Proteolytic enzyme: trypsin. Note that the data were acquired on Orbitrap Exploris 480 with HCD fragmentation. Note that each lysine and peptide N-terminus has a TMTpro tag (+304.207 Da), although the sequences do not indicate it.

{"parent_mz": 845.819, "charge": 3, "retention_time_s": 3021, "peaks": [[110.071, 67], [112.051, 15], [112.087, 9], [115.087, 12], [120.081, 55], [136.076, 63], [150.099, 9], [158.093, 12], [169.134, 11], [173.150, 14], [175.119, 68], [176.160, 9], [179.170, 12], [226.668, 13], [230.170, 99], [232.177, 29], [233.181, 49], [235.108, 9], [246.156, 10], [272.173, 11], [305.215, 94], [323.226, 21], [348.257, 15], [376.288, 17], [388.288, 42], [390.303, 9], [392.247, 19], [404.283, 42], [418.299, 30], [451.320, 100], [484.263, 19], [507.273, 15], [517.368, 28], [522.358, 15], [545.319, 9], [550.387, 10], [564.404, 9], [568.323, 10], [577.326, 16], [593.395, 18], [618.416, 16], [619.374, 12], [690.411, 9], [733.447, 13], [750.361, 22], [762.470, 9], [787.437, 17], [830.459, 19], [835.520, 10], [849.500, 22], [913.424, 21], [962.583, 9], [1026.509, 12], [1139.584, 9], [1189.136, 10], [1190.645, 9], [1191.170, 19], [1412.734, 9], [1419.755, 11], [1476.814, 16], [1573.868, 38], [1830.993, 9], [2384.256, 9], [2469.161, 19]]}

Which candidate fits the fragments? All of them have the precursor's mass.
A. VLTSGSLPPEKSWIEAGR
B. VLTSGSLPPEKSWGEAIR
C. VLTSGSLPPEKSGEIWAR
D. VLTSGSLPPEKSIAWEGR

Option: C; peptide: VLTSGSLPPEKSGEIWAR.

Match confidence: almost certain, 99%
Peaks accounted for: 305.215: cleaved tag, 175.119: y1, 404.283: b1, 1573.868: y11, 517.368: b2, 849.500: b6, 376.288: a1, 787.437: y11++, 1476.814: y10, 618.416: b3, 158.093: y1-NH3, 246.156: y2, 112.087: Imm-R-NH3, 545.319: y4, 962.583: b7, 1830.993: y14, 762.470: b5